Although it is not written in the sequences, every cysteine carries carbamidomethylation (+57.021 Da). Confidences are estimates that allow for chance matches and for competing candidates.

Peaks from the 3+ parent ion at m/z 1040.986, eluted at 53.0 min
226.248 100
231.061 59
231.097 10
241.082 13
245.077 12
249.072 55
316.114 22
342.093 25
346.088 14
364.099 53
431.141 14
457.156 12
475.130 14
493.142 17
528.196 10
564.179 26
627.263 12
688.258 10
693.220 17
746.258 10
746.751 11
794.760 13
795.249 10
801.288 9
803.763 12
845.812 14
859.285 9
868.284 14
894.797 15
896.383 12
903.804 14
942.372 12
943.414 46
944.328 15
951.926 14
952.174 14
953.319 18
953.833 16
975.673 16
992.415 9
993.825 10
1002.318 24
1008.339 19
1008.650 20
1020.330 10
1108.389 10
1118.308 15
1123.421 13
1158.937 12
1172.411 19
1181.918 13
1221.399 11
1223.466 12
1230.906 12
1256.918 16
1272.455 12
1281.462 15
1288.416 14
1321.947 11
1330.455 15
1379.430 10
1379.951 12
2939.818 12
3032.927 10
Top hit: EEDDS(+79.97)DKS(+79.97)KS(+79.97)EVDEAVS(+79.97)EEEAEDDD
Confidence: 0.85
Alternative assignments: anything else (0.15)
Modifications: phosphorylation on S5, phosphorylation on S8, phosphorylation on S10 and phosphorylation on S17
Measured neutral mass: 3119.936 Da
Order not fixed by the main ion series: E1-E14, A15-V16, S17-E19
Fragment annotation: {"231.061": "y2-H2O", "231.097": "a2", "241.082": "b2-H2O", "245.077": "internal ED", "249.072": "y2", "316.114": "internal DEA", "346.088": "y3-H2O", "364.099": "y3", "431.141": "internal AEDD", "475.130": "y4-H2O", "493.142": "y4", "564.179": "y5", "693.220": "y6", "746.258": "b12-H3PO4²⁺", "801.288": "b7-H3PO4", "803.763": "b13-H3PO4²⁺", "868.284": "b14-H3PO4²⁺", "903.804": "b15-H3PO4²⁺", "1002.318": "b16²⁺", "1020.330": "y9-H3PO4", "1118.308": "y9", "1288.416": "y11", "1379.430": "b22²⁺"}

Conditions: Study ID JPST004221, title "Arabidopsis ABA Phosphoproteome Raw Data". Species sampled: Arabidopsis thaliana. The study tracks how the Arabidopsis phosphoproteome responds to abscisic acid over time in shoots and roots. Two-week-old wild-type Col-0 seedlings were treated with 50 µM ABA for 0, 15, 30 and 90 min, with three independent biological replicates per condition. Proteins were cut into peptides with trypsin. Precursors were fragmented using HCD; instrument: Q Exactive.